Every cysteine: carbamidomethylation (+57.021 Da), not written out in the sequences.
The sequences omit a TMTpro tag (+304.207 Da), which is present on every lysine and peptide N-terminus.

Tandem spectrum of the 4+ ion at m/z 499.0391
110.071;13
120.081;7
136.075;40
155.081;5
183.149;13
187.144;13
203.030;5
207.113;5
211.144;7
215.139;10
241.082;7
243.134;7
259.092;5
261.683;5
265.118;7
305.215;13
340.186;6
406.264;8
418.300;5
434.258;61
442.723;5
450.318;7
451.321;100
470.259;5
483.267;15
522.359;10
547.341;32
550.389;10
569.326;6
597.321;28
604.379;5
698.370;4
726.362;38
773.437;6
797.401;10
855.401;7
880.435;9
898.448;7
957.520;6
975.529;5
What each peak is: 451.321 [y1]; 550.389 [y2]; 434.258 [b1]; 547.341 [b2]; 773.437 [b4]; 975.529 [b6]; 957.520 [b6-H2O]; 406.264 [a1]; 183.149 [internal IP-CO]; 211.144 [internal IP]; 215.139 [internal IE-CO]; 241.082 [internal EE-H2O]; 243.134 [internal IE]; 259.092 [internal EE]; 340.186 [internal IPE]; 305.215 [intact tag]
Proposed sequence: EIPETTPIEEVK
Match confidence: 0.99
Lower-ranked matches: none close
Formula: C77[13C]14H151N15[15N]4O29; Monoisotopic mass: 1992.1276 Da; Share of listed intensity explained: 53%; Bond coverage: 6 of 11; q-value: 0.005; Protein match: La-related protein 4 (LARP4, Q71RC2); Protein positions: 205-216; Measured neutral mass: 1992.127 Da; Residues whose order the peaks leave open: P3-E4, P7-E10

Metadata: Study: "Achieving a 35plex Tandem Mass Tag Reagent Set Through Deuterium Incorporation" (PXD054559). The sample was prepared from Homo sapiens. Recorded for this sample: material: cells. Cleaved with trypsin. Peptides were fragmented with HCD.